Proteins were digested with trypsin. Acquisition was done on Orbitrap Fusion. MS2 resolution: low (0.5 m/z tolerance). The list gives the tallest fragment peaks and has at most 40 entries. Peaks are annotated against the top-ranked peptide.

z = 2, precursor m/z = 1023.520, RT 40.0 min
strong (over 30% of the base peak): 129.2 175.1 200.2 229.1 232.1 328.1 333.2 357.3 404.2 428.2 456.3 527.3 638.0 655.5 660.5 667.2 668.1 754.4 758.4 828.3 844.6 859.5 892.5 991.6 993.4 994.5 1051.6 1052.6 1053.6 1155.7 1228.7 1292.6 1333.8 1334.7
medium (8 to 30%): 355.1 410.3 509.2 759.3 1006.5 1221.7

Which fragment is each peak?
333.2: y2 +WK; 404.2: y3 +A; 758.4: y6 +PEQ; 859.5: y7 +T; 1006.5: y8 +M[Oxidation]; 1221.7: y10 +SQ; 1292.6: y11 +A; 200.2: b2 +AK; 428.2: b4 +VE; 527.3: b5 +V; 655.5: b6 +Q; 754.4: b7 +V; 129.2: y1-H2O; 410.3: b4-H2O; 509.2: b5-H2O; 759.3: y6 isotope

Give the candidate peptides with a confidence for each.
AKVEVQVASQM[Oxidation]TPEQAWK - very strong

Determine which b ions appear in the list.
b2, b4, b5, b6 and b7.